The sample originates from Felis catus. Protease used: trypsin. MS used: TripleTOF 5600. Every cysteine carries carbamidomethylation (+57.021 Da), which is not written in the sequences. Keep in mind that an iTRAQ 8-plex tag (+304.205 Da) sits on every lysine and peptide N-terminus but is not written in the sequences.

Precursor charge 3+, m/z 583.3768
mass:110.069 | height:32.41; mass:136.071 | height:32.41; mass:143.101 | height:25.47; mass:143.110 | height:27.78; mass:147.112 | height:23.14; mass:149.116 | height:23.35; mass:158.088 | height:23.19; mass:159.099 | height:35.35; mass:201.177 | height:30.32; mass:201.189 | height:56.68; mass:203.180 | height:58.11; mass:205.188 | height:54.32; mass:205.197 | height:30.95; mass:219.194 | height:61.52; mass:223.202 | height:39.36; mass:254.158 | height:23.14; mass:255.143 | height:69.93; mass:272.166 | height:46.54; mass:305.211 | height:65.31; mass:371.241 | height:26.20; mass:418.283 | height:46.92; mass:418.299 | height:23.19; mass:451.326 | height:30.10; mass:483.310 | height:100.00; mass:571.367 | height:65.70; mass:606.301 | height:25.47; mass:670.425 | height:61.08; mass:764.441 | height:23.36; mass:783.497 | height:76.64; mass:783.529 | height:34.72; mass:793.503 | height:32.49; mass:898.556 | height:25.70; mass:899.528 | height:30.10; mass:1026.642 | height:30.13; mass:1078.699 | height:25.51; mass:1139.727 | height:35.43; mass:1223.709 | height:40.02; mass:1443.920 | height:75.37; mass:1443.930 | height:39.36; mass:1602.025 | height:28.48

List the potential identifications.
- LKDIVSLVPR | almost certain

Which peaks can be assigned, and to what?
- y2-NH3, 255.14
- tag ion, 305.21
- y3, 371.24
- b1, 418.30
- b3 2+, 483.31
- y5, 571.37
- y6, 670.43
- y7, 783.50
- b4, 1078.70